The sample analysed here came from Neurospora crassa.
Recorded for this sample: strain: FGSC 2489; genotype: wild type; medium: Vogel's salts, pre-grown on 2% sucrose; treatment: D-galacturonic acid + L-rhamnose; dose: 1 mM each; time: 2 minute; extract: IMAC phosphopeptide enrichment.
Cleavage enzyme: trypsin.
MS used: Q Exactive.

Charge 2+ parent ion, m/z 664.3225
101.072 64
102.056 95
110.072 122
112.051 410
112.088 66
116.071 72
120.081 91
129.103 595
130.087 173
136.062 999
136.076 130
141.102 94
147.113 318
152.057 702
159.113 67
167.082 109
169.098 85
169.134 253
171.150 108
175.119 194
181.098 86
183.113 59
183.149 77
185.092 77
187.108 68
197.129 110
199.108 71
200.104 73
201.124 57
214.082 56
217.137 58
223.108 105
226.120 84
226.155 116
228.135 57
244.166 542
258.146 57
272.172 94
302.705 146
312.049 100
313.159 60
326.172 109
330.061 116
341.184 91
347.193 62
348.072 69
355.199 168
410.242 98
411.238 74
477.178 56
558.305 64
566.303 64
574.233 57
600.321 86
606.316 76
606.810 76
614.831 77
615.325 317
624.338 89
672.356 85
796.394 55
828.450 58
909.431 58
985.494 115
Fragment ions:
m/z 147.113: y1
m/z 347.193: y3
m/z 672.356: y6
m/z 129.103: y1-H2O
m/z 130.087: y1-NH3
m/z 258.146: y2-H2O
m/z 183.113: b2-NH3
m/z 411.238: b4-H3PO4
m/z 558.305: b5-H3PO4
m/z 615.325: precursor-H3PO4 2+
m/z 101.072: immonium Q
m/z 102.056: immonium E
m/z 120.081: immonium F
Best candidate: KAQT(+79.97)FPLDAEK
How sure: 90%
Modified residues: phosphorylation on T4; Chemical formula: C56H91N14O21P; Calculated mass: 1326.6221 Da; Mass error: +6.3 ppm; Matched intensity: 23%; Backbone bonds with an ion: 3 of 10; Taxon: Neurospora crassa; Neutral mass: 1326.630 Da